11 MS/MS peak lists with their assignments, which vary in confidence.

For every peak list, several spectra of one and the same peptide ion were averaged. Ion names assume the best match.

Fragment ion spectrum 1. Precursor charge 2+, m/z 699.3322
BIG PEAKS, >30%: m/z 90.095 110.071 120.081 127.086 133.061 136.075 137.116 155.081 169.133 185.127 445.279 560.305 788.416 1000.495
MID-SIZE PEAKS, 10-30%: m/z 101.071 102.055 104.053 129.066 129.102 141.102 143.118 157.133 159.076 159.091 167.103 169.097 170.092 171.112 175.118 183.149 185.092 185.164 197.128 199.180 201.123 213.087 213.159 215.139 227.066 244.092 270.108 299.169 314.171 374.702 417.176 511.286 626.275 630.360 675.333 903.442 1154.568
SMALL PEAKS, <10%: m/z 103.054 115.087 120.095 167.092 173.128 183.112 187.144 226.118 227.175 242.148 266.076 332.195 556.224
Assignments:
185.127 → y(1) +R[+10.0083]
332.195 → y(2) +F
445.279 → y(3) +I
560.305 → y(4) +D
675.333 → y(5) +D
788.416 → y(6) +L
903.442 → y(7) +D
1000.495 → y(8) +P
1154.568 → y(10) +GP
244.092 → b(2) +DQ
227.066 → b(2)-NH3
556.224 → int. PDLDD
101.071 → imm(Q)
120.081 → imm(F)
Putative peptide: DQGPPDLDDIFR[+10.0083]
How sure: near certain
Modifications: a heavy SILAC label on R12
Molecular formula: C54[13C]6H90N12[15N]4O22
Backbone bonds with an ion: 9 of 11
Source protein: Modulator of FtsH protease HflK (hflK, P0ABC7)

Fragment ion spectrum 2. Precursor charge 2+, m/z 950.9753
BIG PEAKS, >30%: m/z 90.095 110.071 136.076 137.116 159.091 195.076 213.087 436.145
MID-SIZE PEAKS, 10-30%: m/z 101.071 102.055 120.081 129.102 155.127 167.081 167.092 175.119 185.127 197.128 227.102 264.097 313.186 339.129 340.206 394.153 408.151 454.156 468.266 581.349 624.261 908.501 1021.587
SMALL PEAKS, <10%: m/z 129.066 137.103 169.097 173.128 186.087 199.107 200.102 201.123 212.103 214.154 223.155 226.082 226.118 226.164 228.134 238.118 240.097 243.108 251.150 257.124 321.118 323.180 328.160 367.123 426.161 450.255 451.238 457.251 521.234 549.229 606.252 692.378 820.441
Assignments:
213.087 → b(2)-CH4SO
102.055 → a(1)
101.071 → imm(Q)
Putative peptide: EM[+15.9949]NGS[+42.0106]LGVLAQQLQNAK[+42.0106]
How sure: toss-up

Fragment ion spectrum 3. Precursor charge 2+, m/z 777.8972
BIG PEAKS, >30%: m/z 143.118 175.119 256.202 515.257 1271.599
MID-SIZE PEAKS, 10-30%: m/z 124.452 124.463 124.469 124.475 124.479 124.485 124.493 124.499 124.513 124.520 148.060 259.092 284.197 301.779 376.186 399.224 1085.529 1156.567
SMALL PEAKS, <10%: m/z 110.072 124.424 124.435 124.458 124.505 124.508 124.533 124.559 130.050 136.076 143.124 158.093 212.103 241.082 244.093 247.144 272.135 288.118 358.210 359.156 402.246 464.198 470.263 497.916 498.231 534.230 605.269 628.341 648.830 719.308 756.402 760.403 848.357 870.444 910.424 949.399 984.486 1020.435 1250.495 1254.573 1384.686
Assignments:
175.119 → y(1) +R
515.257 → y(4) +PQD
628.341 → y(5) +L
756.402 → y(6) +Q
870.444 → y(7) +N
984.486 → y(8) +N
1085.529 → y(9) +T
1156.567 → y(10) +A
1271.599 → y(11) +D
1384.686 → y(12) +L
284.197 → b(2) +[+57.0215]-IL
399.224 → b(3) +D
470.263 → b(4) +A
158.093 → y(1)-NH3
272.135 → y(2)-H2O
498.231 → y(4)-NH3
1254.573 → y(11)-NH3
910.424 → b(8)-NH3
143.118 → a(1)
256.202 → a(2)
244.093 → int. QD
288.118 → int. DAT
Putative peptide: [+57.0215]-ILDATNNQLPQDR
How sure: near certain
Modifications: carbamidomethylation on the N-terminus
Molecular formula: C64H107N21O24
Backbone bonds with an ion: 10 of 12
Source protein: Chaperone protein FimC (fimC, P31697)

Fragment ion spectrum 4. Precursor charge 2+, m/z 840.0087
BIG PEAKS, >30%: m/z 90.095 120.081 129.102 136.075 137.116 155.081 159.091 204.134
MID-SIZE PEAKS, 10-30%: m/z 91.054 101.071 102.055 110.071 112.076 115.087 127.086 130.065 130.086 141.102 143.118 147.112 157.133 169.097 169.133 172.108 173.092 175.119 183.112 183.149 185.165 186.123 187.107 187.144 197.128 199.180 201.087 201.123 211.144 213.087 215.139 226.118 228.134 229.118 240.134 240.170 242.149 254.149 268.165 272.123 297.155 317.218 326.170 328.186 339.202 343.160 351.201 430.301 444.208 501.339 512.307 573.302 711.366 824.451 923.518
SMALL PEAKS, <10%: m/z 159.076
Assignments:
147.112 → y(1) +K
204.134 → y(2) +G
317.218 → y(3) +I
430.301 → y(4) +I
501.339 → y(5) +A
240.134 → b(3) +AAP
297.155 → b(4) +G
129.102 → y(1)-H2O
130.086 → y(1)-NH3
186.123 → y(2)-H2O
187.107 → y(2)-NH3
115.087 → a(2)
Putative peptide: AAPGITAK[+27.9949]DIVLAIIGK
How sure: likely
Competing matches: AAPGIT[+27.9949]AKDIVLAIIGK (long shot)
Positional isomers that this scan does not fully resolve.
Source protein: 3-isopropylmalate dehydratase large subunit (leuC, P0A6A6)

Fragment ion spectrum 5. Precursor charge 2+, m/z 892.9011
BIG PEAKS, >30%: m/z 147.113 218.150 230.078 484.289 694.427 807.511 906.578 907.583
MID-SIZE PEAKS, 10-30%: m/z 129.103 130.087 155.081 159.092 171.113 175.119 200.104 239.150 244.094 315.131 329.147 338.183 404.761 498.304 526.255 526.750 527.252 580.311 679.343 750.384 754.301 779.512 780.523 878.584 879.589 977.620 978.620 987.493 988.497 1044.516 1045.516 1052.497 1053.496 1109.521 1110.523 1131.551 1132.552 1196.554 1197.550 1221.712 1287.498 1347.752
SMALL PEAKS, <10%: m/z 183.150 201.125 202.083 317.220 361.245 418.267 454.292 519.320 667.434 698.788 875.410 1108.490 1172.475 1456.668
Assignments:
147.113 → y(1) +K
361.245 → y(3) +TL
498.304 → y(4) +H
1456.668 → y(12)
230.078 → b(2) +ND
329.147 → b(3) +V
1172.475 → b(10)
1287.498 → b(11) +D
129.103 → y(1)-H2O
130.087 → y(1)-NH3
754.301 → b(13)-H2O(2+)
202.083 → a(2)
Putative peptide: NDVSDLIDYDDHTLK and a sodium ion in place of a proton (+21.982 Da), position not fixed by the fragments
How sure: very likely
Source protein: Vitamin B12 transporter BtuB (btuB, P06129)

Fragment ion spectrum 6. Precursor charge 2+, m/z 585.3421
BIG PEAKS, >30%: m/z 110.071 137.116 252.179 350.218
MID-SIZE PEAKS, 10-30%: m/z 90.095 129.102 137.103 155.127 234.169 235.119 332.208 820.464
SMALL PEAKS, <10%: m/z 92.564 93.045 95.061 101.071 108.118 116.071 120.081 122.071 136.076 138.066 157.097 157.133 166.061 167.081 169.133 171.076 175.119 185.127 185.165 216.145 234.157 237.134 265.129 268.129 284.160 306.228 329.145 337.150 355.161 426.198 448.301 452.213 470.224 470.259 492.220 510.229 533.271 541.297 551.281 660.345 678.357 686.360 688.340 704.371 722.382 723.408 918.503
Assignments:
155.127 → y(1) +K[+8.0142]
252.179 → y(2) +P
448.301 → y(4) +PV
723.408 → y(7) +STS
820.464 → y(8) +P
350.218 → b(3) +LVH
722.382 → b(7)
918.503 → b(9) +PV
137.116 → y(1)-H2O
234.169 → y(2)-H2O
470.259 → y(9)-H2O(2+)
332.208 → b(3)-H2O
704.371 → b(7)-H2O
185.165 → a(2)
235.119 → int. HP
237.134 → int. VH
284.160 → int. SPV
470.224 → int. PSTSP
110.071 → imm(H)
Putative peptide: LVHPSTSPVPK[+8.0142]
How sure: near certain
Modifications: a heavy SILAC label on K11
Molecular formula: C47[13C]6H88N12[15N]2O15
Backbone bonds with an ion: 5 of 10
Source protein: Periplasmic oligopeptide-binding protein OppA (oppA, P23843)

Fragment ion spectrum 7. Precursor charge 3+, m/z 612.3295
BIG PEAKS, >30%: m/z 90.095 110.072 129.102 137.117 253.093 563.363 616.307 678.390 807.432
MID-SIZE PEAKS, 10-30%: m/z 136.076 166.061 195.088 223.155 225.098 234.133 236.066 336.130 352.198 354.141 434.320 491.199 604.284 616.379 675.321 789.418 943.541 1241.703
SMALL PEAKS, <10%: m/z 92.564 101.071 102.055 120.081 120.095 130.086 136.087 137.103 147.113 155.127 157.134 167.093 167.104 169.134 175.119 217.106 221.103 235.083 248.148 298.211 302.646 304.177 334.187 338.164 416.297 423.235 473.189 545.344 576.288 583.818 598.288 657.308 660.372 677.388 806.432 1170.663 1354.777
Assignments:
175.119 → y(1) +R
253.093 → b(2) +DH
354.141 → b(3) +T
491.199 → b(4) +H
604.284 → b(5) +L
302.646 → b(5)(2+)
675.321 → b(6) +A
338.164 → b(6)(2+)
235.083 → b(2)-H2O
336.130 → b(3)-H2O
473.189 → b(4)-H2O
657.308 → b(6)-H2O
225.098 → a(2)
576.288 → a(5)
298.211 → int. LAL
334.187 → int. THL-H2O
352.198 → int. THL
423.235 → int. THLA
102.055 → imm(E)
110.072 → imm(H)
Putative peptide: DHTHLALNK[+8.0142]EDEK[+8.0142]IR
How sure: very likely
Modifications: a heavy SILAC label on K9 and a heavy SILAC label on K13
Molecular formula: C65[13C]12H127N21[15N]4O26
Backbone bonds with an ion: 6 of 14
Source protein: Respiratory nitrate reductase 1 alpha chain (narG, P09152)

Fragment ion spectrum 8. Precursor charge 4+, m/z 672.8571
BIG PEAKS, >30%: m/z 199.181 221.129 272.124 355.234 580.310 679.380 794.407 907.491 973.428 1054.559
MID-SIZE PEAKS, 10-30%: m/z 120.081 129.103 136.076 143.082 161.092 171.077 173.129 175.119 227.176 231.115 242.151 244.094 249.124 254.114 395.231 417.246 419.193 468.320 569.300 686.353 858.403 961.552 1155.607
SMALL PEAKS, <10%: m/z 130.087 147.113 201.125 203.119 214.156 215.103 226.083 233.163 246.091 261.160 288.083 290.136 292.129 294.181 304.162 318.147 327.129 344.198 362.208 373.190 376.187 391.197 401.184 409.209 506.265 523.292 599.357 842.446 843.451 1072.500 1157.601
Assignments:
175.119 → y(1) +R
304.162 → y(2) +E
417.246 → y(3) +I
580.310 → y(4) +Y
679.380 → y(5) +V
794.407 → y(6) +D
907.491 → y(7) +L
1054.559 → y(8) +F
1155.607 → y(9) +T
569.300 → y(9)-H2O(2+)
143.082 → int. AA
215.103 → int. DV
221.129 → int. TF-CO
231.115 → int. TF-H2O
233.163 → int. FL-CO
249.124 → int. TF
261.160 → int. FL
272.124 → int. TST-H2O
290.136 → int. TST
344.198 → int. TFL-H2O
362.208 → int. TFL
376.187 → int. FLD
120.081 → imm(F)
136.076 → imm(Y)
Putative peptide: SQNGAAMS[+238.2297]FGRTSTFLDVYIER
How sure: very likely
Modifications: palmitoylation on S8
Molecular formula: C122H194N30O36S
Backbone bonds with an ion: 9 of 21
Source protein: Formate acetyltransferase 1 (pflB, P09373)

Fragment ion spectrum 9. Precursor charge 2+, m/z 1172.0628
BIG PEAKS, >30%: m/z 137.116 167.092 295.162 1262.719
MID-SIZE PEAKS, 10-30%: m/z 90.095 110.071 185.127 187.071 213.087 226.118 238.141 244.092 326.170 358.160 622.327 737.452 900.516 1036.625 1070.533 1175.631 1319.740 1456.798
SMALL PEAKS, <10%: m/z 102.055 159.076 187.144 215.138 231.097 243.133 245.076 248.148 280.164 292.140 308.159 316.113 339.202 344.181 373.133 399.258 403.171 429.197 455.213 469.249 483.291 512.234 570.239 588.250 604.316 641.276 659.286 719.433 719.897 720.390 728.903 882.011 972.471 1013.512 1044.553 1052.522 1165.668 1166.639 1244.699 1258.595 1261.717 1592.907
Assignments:
469.249 → y(4)
720.390 → y(6) +K[+8.0142]D
972.471 → y(8) +HD
1258.595 → y(11) +TGQ
187.071 → b(2) +DA
244.092 → b(3) +G
373.133 → b(4) +E
137.116 → y(1)-H2O
159.076 → a(2)
102.055 → imm(E)
110.071 → imm(H)
Putative peptide: DAGEKLWDAVTGQHDK[+8.0142]DDQAK[+8.0142]
How sure: very likely
Modifications: a heavy SILAC label on K16 and a heavy SILAC label on K21
Molecular formula: C86[13C]12H151N25[15N]4O37
Backbone bonds with an ion: 7 of 20
Source protein: Potassium binding protein Kbp (kbp, P0ADE6)

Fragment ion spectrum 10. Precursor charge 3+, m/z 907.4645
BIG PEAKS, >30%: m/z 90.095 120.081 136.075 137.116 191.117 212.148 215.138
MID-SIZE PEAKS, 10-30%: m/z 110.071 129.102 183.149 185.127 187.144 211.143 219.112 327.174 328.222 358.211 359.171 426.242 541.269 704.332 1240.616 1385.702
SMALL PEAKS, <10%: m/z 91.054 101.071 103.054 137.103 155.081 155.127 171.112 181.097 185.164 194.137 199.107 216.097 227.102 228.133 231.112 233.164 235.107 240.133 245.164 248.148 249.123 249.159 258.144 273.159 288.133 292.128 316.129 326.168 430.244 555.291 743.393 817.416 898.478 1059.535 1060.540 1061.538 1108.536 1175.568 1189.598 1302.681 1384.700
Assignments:
155.127 → y(1) +K[+8.0142]
212.148 → y(2) +G
327.174 → y(3) +D
426.242 → y(4) +V
541.269 → y(5) +D
704.332 → y(6) +Y
817.416 → y(7) +L
1108.536 → y(10) +GAY
219.112 → b(2) +AF
137.116 → y(1)-H2O
194.137 → y(2)-H2O
359.171 → b(4)-H2O
191.117 → a(2)
216.097 → int. GGT
240.133 → int. TGV-H2O
258.144 → int. TGV
292.128 → int. GAY
358.211 → int. PLF
120.081 → imm(F)
136.075 → imm(Y)
Putative peptide: AFTGVGGTPLFIEK[+8.0142]ADGAYLYDVDGK[+8.0142]
How sure: very likely
Modifications: a heavy SILAC label on K14 and a heavy SILAC label on K26
Molecular formula: C113[13C]12H186N24[15N]4O39
Backbone bonds with an ion: 9 of 25
Source protein: Glutamate-1-semialdehyde 2,1-aminomutase (hemL, P23893)

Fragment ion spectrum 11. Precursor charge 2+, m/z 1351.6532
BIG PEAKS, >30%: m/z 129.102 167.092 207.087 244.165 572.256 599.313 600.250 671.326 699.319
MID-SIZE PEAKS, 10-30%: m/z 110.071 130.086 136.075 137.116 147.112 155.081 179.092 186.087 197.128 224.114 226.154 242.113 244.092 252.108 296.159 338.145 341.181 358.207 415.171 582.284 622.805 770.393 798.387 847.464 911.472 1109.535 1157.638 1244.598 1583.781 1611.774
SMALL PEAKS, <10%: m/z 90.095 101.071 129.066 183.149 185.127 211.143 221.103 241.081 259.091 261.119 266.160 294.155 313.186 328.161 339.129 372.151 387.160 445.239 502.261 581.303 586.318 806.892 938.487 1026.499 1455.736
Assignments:
147.112 → y(1) +K
244.165 → y(2) +P
358.207 → y(3) +N
445.239 → y(4) +S
502.261 → y(5) +G
599.313 → y(6) +P
938.487 → y(9) +PLE
671.326 → b(7)
129.102 → y(1)-H2O
130.086 → y(1)-NH3
226.154 → y(2)-H2O
341.181 → y(3)-NH3
581.303 → y(6)-H2O
582.284 → y(6)-NH3
101.071 → a(1)
242.113 → int. PGS
294.155 → int. GHV
110.071 → imm(H)
136.075 → imm(Y)
Putative peptide: QSGGRGQYGHVVIDM[+15.9949]YPLEPGSNPK
How sure: very likely
Modifications: oxidation on M15
Molecular formula: C117H180N34O38S
Backbone bonds with an ion: 8 of 24
Source protein: Elongation factor G (fusA, P0A6M8)

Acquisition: The sample was taken from Escherichia coli. Spectra were acquired by HCD fragmentation.